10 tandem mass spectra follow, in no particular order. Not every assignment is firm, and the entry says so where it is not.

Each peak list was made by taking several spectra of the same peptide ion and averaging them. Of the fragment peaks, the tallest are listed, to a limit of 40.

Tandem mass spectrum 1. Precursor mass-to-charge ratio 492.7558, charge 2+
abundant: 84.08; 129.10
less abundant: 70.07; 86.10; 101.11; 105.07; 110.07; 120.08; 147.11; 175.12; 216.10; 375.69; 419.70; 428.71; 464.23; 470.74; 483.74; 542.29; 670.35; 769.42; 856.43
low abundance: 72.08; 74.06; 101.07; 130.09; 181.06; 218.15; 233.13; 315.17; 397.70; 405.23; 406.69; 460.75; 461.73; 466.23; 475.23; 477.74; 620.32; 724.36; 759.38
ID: SQVQHMVR - very strong
Protein's organism: Escherichia coli
Order not shown by the fragments: S1-Q2, M6-V7
Ions assigned:
b2	216.10
immonium H	110.07
y6	769.42
y5	670.35
y4	542.29
y1	175.12
immonium V	72.08
y3	405.23
immonium Q	101.07
b3	315.17

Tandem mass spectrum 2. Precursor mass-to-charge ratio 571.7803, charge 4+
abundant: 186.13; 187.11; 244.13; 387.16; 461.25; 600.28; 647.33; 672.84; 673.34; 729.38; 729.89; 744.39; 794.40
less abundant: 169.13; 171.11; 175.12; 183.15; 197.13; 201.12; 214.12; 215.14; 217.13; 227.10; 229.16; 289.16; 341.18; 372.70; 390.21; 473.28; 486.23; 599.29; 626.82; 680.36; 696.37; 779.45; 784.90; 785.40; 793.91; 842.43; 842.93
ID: RN[Deamidated]DVN[Deamidated]PEITDRFEFFIGGR - very strong
Order not shown by the fragments: R1-D3, T9-I16
Ions assigned:
y12++ 13C	729.89
y12++	729.38
y11++ 13C	673.34
y11++	672.84
b3	387.16
y14++ 13C	842.93
y1	175.12
y13-NH3++	785.40
b4	486.23
y14++	842.43
y13++	793.91
y13-H2O++	784.90
y3	289.16

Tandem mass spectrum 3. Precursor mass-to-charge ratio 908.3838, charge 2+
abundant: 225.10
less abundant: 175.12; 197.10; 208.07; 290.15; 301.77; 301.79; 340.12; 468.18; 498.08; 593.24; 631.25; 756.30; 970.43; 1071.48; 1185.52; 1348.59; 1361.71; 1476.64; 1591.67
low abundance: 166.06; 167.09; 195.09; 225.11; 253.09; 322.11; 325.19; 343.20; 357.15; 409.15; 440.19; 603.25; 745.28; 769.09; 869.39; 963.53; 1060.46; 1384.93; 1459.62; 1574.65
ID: SHDQYNTTIYGMDDR - very strong
Protein's organism: Escherichia coli
Order not shown by the fragments: S1-H2, G11-D13
Ions assigned:
b2	225.10
y2	290.15
b3	340.12
y1	175.12
y6	756.30
y13	1591.67
y10	1185.52
b4	468.18
y11	1348.59
y5	593.24
y12	1476.64
a2	197.10
y9	1071.48
y8	970.43
b5	631.25
y7	869.39
int(HD)	253.09
b3-H2O	322.11
a5	603.25
y13-NH3	1574.65
a4	440.19
y12-NH3	1459.62
b9	1060.46
b6	745.28

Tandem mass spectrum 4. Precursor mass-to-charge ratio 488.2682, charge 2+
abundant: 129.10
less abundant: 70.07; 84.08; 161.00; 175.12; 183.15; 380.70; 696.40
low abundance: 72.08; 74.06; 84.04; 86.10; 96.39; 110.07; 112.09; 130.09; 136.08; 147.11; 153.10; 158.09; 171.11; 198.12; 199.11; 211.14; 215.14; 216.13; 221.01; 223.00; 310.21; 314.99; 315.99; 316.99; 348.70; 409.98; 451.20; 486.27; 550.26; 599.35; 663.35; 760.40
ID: SKPIVM[Oxidation]ER - very strong
Protein's organism: Escherichia coli
Order not shown by the fragments: S1-K2, M6-E7
Ions assigned:
immonium P	70.07
immonium K-NH3	84.08
y6-CH4SO	696.40
y1	175.12
y6++	380.70
immonium L/I	86.10
b2	216.13
y4-CH4SO	486.27
y6	760.40
y4	550.26
immonium V	72.08
y5-CH4SO	599.35
b2-H2O	198.12
y5	663.35
y6-CH4SO++	348.70
immonium E-H2O	84.04
b2-NH3	199.11
int(PIV)	310.21
y1-NH3	158.09
immonium R-NH3	112.09
y3	451.20

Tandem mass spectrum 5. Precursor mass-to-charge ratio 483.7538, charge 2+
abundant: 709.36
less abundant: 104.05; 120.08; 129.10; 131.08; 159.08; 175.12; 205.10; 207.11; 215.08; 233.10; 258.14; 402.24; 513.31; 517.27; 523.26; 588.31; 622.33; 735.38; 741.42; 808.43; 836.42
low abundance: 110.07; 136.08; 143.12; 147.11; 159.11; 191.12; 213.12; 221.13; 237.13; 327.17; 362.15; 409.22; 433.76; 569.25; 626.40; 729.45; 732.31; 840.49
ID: SAVSVNSFR - very strong
Order not shown by the fragments: S1-A2, S7-F8
Ions assigned:
y6	709.36
b2	159.08
a2	131.08
y7	808.43
immonium F	120.08
y4	523.26
y5	622.33
y1	175.12
b3	258.14
b4-H2O	327.17
y3	409.22

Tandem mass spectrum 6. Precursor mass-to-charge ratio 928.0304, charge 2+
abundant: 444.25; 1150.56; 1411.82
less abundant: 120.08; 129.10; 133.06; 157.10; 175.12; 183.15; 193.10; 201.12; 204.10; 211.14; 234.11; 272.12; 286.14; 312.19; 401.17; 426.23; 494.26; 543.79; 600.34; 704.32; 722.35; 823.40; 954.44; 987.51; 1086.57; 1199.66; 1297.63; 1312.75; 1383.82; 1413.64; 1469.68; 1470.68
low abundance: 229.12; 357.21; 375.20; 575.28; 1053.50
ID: RVITSSEVDVLLVPLTGG - strong
Order not shown by the fragments: R1-D9, P14-L15
Ions assigned:
y5	444.25
b13	1411.82
y2	133.06
b10++	543.79
b11++	600.34
b12	1312.75
b9	987.51
b10	1086.57
y3	234.11
int(PLT)	312.19
b11	1199.66
a13	1383.82
y5-H2O	426.23
b9++	494.26

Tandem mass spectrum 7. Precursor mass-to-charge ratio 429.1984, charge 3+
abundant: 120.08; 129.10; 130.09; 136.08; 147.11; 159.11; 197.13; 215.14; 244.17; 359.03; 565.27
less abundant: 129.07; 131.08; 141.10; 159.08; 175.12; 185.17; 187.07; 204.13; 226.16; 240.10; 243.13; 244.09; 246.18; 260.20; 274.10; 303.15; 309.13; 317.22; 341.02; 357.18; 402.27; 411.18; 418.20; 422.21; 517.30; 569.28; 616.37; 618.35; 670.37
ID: SAADNYVFNER - strong
Order not shown by the fragments: S1-A2, A3-V7, N9-E10
Ions assigned:
immonium F	120.08
y4	565.27
immonium Y	136.08
y1	175.12
y3	418.20
b2	159.08
a2	131.08

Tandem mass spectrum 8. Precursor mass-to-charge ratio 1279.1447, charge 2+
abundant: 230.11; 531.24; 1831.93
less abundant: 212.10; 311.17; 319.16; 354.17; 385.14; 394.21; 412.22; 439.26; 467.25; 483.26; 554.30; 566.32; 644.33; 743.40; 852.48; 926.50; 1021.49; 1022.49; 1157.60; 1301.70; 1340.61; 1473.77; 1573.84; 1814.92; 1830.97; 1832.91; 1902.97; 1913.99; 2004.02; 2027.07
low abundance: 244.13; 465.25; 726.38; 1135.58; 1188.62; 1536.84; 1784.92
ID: SGVPN[Deamidated]VTAPVYSHLIYDVIPDGDK - strong
Protein's organism: Escherichia coli
Order not shown by the fragments: S1-V3, P4-A8, P9-I15, Y16-D17, P20-D21, G22-K24
Ions assigned:
y5	531.24
y21++	1157.60
b19	2027.07
y3	319.16
y16	1830.97
y6	644.33
b18	1913.99
int(PDGD)	385.14
y9 13C	1022.49
b17	1814.92
y7	743.40
y9	1021.49
b3	244.13
b15	1536.84
y7-NH3	726.38

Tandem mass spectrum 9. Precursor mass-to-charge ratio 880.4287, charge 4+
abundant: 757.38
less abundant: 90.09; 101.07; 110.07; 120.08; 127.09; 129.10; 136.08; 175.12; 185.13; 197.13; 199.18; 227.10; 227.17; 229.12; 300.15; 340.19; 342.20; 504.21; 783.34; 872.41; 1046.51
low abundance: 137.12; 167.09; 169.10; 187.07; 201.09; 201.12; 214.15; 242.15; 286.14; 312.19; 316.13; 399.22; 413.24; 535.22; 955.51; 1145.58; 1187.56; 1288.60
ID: RILDAVPAGHDFTPLM[Oxidation]TCYLTDSLDPNELER - weak
Ions assigned:
y6	757.38
immonium Y	136.08
int(IL-CO)	199.18
immonium F	120.08
y1	175.12
b2-NH3++	127.09
int(LDA)	300.15
int(ILD)	342.20
y7	872.41
int(IL)	227.17
int(VP)	197.13
int(LD)	229.12
immonium H	110.07
int(DA)	187.07
int(TPL)	312.19
int(LDAV)	399.22
y11	1288.60
int(DAV)	286.14
int(ILDA)	413.24
int(PA)	169.10
y10	1187.56
int(SL)	201.12

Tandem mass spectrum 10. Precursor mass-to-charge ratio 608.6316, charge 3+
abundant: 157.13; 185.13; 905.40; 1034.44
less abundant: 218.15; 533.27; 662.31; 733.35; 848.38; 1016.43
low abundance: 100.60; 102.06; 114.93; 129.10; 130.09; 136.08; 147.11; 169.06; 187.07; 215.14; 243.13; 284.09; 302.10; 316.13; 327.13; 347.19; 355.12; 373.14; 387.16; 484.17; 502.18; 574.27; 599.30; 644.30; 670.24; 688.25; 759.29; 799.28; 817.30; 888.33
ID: SDAELAQSISM[Oxidation]TRAEAK - weak
Ions assigned:
y2	218.15
y3	347.19
y1	147.11
immonium E	102.06
y1-H2O	129.10
y1-NH3	130.09

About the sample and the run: Sample: Escherichia coli. Fragmentation type: HCD.